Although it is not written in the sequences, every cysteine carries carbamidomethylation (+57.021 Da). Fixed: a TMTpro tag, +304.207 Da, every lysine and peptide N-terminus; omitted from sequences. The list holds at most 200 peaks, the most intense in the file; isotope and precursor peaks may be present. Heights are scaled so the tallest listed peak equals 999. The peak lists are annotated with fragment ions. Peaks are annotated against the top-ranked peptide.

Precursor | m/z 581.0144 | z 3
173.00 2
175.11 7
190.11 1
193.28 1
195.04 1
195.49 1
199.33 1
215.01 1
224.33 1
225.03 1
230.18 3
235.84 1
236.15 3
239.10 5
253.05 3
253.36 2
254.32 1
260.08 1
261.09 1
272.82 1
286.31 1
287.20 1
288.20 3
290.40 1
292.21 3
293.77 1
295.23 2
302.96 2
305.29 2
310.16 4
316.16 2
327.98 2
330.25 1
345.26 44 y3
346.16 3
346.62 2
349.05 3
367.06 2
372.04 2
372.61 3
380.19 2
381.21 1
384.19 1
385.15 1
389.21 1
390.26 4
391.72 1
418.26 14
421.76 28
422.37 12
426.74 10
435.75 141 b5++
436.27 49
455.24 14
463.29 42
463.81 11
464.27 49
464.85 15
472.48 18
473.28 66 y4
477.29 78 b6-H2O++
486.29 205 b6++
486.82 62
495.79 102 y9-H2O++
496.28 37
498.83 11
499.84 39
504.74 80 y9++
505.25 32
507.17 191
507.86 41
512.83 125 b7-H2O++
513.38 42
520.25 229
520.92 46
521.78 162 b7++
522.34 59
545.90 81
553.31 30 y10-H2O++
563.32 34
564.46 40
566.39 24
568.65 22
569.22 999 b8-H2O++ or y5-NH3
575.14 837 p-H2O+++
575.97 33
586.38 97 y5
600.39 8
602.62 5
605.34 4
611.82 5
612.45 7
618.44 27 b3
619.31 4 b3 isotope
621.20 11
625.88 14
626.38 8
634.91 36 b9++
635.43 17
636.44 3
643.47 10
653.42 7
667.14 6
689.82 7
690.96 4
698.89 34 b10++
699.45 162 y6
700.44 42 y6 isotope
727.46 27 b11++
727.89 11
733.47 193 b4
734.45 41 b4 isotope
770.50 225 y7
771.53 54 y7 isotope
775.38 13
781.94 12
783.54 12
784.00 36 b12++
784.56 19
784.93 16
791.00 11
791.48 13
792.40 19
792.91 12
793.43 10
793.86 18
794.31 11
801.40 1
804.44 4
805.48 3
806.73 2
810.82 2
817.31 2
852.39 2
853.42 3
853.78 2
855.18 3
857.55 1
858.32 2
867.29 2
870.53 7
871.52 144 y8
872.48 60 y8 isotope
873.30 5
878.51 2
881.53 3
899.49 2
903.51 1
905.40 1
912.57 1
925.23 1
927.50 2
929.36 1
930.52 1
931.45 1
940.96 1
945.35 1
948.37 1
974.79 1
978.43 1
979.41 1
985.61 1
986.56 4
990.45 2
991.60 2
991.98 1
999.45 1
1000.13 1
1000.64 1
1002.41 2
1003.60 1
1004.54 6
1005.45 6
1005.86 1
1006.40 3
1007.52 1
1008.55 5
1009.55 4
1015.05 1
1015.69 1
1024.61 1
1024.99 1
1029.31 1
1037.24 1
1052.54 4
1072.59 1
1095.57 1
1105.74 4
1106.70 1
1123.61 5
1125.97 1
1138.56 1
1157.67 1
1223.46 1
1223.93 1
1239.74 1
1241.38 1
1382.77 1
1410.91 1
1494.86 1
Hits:
1. ITVDHTALIQGLR 99%
Mods: only the fixed ones
Formula: C71[13C]7H134N20[15N]2O22
Precursor error: -0.3 ppm
Share of listed intensity explained: 69%
Bonds covered: 10 of 12
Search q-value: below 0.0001
Source protein: NYN domain-containing protein (KY5_2040c, A0A291Q689)
Organism: Streptomyces formicae
Neutral mass: 1740.021 Da

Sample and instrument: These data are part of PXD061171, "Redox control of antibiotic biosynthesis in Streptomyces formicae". The biological source of the sample is Streptomyces formicae. Experimental condition: material: whole-cell biomass; medium: SFM agar; time: 5 days growth. Protein cleavage by trypsin. Spectra from Orbitrap Eclipse, fragmentation method CID. Low-resolution MS/MS; allow 0.5 m/z on fragment masses.